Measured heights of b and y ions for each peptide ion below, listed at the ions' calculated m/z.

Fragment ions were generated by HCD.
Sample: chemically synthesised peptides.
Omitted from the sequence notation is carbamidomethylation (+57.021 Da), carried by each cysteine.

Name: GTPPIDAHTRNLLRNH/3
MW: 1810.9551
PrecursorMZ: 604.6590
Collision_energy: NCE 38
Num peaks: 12
156.077 639 y_1
159.076 90 b_2
270.120 50 y_2
512.294 50 y_8^2
539.305 80 y_4
580.823 40 y_9^2
616.342 410 y_10^2
673.855 390 y_11^2
730.397 300 y_12^2
766.432 40 y_6
778.924 999 y_13^2
827.450 200 y_14^2

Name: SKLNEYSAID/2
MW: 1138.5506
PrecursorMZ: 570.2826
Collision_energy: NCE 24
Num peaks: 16
134.045 190 y_1
216.134 50 b_2
247.129 310 y_2
318.166 20 y_3
329.218 10 b_3
405.198 30 y_4
411.703 30 b_7^2
443.261 30 b_4
447.222 120 b_8^2
503.764 70 b_9^2
568.261 30 y_5
572.304 50 b_5
735.367 50 b_6
822.399 70 b_7
893.436 999 b_8
1006.520 120 b_9

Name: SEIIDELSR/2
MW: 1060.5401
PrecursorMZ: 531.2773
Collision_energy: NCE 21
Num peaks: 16
175.119 20 y_1
217.082 849 b_2
262.151 90 y_2
330.166 589 b_3
366.698 10 y_6^2
375.235 60 y_3
423.240 350 y_7^2
443.250 160 b_4
487.761 20 y_8^2
504.278 110 y_4
558.277 30 b_5
619.305 759 y_5
687.320 30 b_6
732.389 999 y_6
800.404 30 b_7
845.473 779 y_7

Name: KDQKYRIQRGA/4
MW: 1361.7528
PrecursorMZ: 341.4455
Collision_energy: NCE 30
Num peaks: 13
147.076 20 y_2
244.129 90 b_2
303.178 30 y_3
350.714 220 y_6^2
372.188 20 b_3
373.884 20 y_9^3
412.227 60 y_10^3
431.236 80 y_4
432.246 999 y_7^2
466.769 20 b_7^2
496.293 300 y_8^2
544.320 110 y_5
560.323 20 y_9^2